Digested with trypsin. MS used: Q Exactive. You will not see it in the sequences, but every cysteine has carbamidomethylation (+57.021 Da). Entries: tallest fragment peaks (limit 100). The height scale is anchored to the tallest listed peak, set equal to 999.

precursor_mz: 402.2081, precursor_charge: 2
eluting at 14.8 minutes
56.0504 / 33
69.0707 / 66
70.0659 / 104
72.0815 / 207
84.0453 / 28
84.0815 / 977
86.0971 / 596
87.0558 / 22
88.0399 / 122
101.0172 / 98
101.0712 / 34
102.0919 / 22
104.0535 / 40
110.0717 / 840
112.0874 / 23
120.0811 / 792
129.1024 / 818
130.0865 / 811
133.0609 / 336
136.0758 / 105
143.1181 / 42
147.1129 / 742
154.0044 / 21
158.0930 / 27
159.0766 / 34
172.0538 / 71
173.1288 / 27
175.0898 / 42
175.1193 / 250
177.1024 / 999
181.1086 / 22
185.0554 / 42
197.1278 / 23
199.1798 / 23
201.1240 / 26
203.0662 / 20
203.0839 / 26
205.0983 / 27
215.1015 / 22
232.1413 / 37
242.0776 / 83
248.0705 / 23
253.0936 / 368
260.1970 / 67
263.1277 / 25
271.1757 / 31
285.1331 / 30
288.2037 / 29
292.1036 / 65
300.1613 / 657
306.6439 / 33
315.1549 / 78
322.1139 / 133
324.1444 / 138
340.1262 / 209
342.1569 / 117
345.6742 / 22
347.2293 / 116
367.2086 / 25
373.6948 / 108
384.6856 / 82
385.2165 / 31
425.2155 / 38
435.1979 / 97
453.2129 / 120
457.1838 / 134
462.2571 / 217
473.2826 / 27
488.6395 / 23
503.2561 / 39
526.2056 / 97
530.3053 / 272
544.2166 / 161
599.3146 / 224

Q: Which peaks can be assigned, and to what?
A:
147.11: y1 +K
260.20: y2 +I
347.23: y3 +S
462.26: y4 +D
599.31: y5 +H
300.16: y5 2+
373.69: y6 2+ +F
205.10: b2 +GF
342.16: b3 +H
457.18: b4 +D
544.22: b5 +S
129.10: y1-H2O
130.09: y1-NH3
324.14: b3-H2O
526.21: b5-H2O
177.10: a2
173.13: int(SI-CO)
185.06: int(DS-H2O)
201.12: int(SI)
203.07: int(DS)
253.09: int(HD)
285.13: int(FH)
322.11: int(HDS-H2O)
340.13: int(HDS)
453.21: int(HDSI)
84.08: imm K-NH3
86.10: imm L/I
88.04: imm D
110.07: imm H
120.08: imm F

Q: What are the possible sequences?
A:
#1 GFHDSIK 0.99

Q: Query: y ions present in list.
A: y1, y2, y3, y4, y5 and y6.

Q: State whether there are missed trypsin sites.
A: None.

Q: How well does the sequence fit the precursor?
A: The m/z calculates to 402.2060, so the error is +5.3 ppm.